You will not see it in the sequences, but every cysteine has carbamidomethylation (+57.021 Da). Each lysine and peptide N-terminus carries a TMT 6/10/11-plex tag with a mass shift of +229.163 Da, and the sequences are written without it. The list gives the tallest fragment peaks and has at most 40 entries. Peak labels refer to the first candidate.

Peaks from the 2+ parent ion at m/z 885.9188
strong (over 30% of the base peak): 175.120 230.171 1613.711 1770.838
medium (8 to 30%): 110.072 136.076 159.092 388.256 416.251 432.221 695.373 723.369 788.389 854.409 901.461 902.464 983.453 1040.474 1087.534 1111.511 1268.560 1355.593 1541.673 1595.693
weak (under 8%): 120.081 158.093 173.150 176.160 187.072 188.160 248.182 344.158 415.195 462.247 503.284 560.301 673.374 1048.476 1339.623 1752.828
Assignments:
175.120  y1 +R
432.221  y4 +AGE
788.389  y8
1048.476  y10 +ME
1268.560  y12 +GY
1355.593  y13 +S
416.251  b1 +W
503.284  b2 +S
560.301  b3 +G
723.369  b4 +Y
854.409  b5 +M
983.453  b6 +E
1040.474  b7 +G
1111.511  b8 +A
1339.623  b10 +VE
158.093  y1-NH3
344.158  y3-NH3
415.195  y4-NH3
388.256  a1
695.373  a4
1770.838  prec
187.072  int(EG)
136.076  immonium Y
159.092  immonium W
230.171  intact tag
Potential peptides:
1. WSGYMEGAVEAGER (0.99)
Modifications: only the fixed ones; Elemental formula: C74[13C]4H116N19[15N]O25S; Monoisotopic mass: 1769.8246 Da; Precursor mass error: -0.9 ppm; Share of listed intensity explained: 76%; Backbone bonds with an ion: 10 of 13; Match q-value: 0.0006; Measured neutral mass: 1769.823 Da; Residues the ladder does not order: V9-E10, A11-E13

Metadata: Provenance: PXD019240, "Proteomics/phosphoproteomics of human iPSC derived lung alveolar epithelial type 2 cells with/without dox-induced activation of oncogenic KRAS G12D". Sample origin: Homo sapiens. Experimental condition: strain: iPSC line with NKX2-1 GFP and SFTPC tdTomato reporters; material: iPSC-derived alveolar epithelial type 2 cells; genotype: doxycycline-inducible KRAS G12D in AAVS1; extract: whole proteome; tmt mix: doxycycline vs vehicle. The proteins were cleaved with trypsin. The data come from Q Exactive HF-X. Fragment m/z values are singly charged equivalents where a charge could be assigned, and as recorded otherwise.